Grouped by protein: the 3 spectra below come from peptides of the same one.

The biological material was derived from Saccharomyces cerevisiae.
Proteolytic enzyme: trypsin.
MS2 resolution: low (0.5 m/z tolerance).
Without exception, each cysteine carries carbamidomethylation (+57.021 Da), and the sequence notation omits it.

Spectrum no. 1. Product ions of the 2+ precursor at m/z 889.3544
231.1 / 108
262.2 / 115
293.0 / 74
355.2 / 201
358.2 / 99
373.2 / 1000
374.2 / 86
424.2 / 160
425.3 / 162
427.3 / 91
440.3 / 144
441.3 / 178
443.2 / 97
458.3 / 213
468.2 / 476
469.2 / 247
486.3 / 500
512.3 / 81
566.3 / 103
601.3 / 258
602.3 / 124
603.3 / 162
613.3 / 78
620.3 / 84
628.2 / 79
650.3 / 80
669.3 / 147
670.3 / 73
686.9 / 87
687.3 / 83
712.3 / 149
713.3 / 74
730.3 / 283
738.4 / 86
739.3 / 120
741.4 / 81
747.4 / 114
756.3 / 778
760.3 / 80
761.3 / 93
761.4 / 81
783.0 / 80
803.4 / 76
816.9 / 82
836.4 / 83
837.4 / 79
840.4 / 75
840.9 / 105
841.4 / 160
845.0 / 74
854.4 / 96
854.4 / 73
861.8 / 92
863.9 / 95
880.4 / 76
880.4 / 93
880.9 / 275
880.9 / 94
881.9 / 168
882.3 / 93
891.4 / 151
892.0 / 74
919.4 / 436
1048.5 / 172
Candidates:
1. EENIDEEYSDEYSR, probability 99%
Peak labels: 262.2 y2+, 425.3 y3+, 669.3 y5+, 756.3 y6+, 919.4 y7+, 1048.5 y8+, 760.3 y12++, 373.2 b3+, 486.3 b4+, 601.3 b5+, 730.3 b6+, 738.4 y6-H2O+, 739.3 y6-NH3+, 355.2 b3-H2O+, 468.2 b4-H2O+, 712.3 b6-H2O+, 841.4 b7-H2O+, 231.1 a2+, 458.3 a4+, 880.4 p-H2O++, 374.2 b3+ 13C, 602.3 b5+ 13C, 670.3 y5+ 13C

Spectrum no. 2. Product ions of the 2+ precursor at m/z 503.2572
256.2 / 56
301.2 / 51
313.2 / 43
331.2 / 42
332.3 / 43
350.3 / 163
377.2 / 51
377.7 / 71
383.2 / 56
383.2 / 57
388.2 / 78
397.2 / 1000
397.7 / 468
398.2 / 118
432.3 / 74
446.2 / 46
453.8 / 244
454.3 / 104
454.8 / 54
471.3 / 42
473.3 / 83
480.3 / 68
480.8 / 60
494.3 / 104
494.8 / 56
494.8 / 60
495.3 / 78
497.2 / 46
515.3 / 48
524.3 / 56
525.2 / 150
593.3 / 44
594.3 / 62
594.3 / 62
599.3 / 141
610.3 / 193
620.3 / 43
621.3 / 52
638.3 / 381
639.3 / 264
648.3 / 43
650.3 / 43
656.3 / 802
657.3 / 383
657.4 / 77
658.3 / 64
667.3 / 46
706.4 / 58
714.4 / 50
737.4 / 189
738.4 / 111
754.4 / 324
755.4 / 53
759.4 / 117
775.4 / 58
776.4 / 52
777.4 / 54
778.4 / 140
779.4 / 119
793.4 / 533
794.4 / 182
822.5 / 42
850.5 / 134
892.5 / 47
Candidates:
1. VIHGSENLH, probability 99%
Peak labels: 383.2 y3+, 599.3 y5+, 656.3 y6+, 793.4 y7+, 397.2 y7++, 453.8 y8++, 350.3 b3+, 737.4 b7+, 850.5 b8+, 775.4 y7-H2O+, 332.3 b3-H2O+, 822.5 a8+, 657.3 y6+ 13C, 738.4 b7+ 13C, 794.4 y7+ 13C

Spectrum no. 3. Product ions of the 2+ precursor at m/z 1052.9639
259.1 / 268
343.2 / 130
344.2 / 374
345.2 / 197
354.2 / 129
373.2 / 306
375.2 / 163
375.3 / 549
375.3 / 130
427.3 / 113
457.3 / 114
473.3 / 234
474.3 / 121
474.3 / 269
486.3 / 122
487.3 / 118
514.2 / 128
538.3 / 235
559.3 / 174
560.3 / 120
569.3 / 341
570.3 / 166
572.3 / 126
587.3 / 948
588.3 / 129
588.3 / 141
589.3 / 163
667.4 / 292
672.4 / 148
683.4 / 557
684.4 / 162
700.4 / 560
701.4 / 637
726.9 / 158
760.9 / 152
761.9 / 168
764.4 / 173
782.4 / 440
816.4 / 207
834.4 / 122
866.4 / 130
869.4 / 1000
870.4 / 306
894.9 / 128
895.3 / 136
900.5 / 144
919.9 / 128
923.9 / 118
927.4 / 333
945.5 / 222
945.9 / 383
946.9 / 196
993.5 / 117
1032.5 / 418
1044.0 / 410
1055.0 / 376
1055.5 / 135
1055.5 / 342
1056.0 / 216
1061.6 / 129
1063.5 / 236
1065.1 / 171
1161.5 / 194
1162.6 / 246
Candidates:
1. TIEENIDEEYSDEYSRL, probability 99%
Peak labels: 375.3 y3+, 538.3 y4+, 667.4 y5+, 782.4 y6+, 869.4 y7+, 1032.5 y8+, 1161.5 y9+, 945.9 y15++, 344.2 b3+, 473.3 b4+, 587.3 b5+, 700.4 b6+, 764.4 y6-H2O+, 569.3 b5-H2O+, 683.4 b6-NH3+, 927.4 b8-NH3+, 1055.5 b9-H2O+, 559.3 a5+, 672.4 a6+, 1044.0 p-H2O++, 588.3 b5+ 13C, 684.4 b6-NH3+ 13C, 870.4 y7+ 13C

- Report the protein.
  Vacuolar basic amino acid transporter VSB1 (VSB1, P53273).

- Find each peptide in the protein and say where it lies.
  VIHGSENLH (80-88), TIEENIDEEYSDEYSRL (130-146), EENIDEEYSDEYSR (132-145).

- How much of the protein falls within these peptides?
  Residues covered: 26; residues in the protein: 1036; coverage: 3%.